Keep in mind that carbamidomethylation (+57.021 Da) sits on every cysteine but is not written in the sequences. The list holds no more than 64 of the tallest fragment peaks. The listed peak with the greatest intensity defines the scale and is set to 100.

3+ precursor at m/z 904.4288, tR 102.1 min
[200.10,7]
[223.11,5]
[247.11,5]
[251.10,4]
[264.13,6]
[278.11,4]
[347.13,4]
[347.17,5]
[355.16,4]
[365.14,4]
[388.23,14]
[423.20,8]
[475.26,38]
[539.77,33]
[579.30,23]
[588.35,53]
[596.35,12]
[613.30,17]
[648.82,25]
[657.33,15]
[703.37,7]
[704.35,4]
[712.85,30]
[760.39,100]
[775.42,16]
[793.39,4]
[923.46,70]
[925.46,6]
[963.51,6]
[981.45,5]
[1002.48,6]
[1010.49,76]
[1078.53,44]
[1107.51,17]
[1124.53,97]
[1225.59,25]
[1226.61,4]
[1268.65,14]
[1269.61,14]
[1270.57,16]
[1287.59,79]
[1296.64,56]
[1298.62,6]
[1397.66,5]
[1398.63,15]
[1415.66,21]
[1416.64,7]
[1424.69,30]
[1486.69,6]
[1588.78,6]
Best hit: N[Deamidated]GLHRPVSTDFAQYNSYGDISGGVR
Estimated confidence: moderate
Not ruled out: NGLHR[Deamidated]PVSTDFAQYNSYGDISGGVR (very low)
Same sequence; the site is what is uncertain.
Taxon: Mus musculus | Observed mass: 2710.265 Da
Ion assignments, taking the likeliest candidate: 760.39 y8 | 1124.53 y11 | 1287.59 y12 | 1010.49 y10 | 923.46 y9 | 1296.64 b12 | 588.35 y6 | 1078.53 b10 | 475.26 y5 | 539.77 b10^2 | 712.85 b13^2 | 1424.69 b13 | 1225.59 b11 | 648.82 b12^2 | 579.30 b5 | 1415.66 y13 | 1107.51 y11-NH3 | 613.30 b11^2 | 1270.57 y12-NH3 | 775.42 b7 | 1398.63 y13-NH3 | 1268.65 a12 | 388.23 y4 | 423.20 b4 | 200.10 internal-AQ | 703.37 y7 | 1298.62 y24^2 | 963.51 b9 | 1486.69 y14 | 347.17 internal-FAQ | 223.11 internal-SY-CO | 1397.66 y13-H2O | 251.10 internal-SY | 365.14 internal-YNS | 278.11 internal-YN

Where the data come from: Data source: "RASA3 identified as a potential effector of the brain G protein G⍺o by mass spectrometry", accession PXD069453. Sample from Mus musculus. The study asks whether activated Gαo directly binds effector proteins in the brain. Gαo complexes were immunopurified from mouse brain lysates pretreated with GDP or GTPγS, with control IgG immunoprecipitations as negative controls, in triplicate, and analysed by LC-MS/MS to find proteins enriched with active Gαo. The sample: material: whole brain lysate immunoprecipitate; treatment: anti-Gαo IP, GTPγS; dose: 100 µM nucleotide; extract: gel plug in-gel tryptic digest. Proteins were digested with trypsin. Recorded on Q Exactive Plus.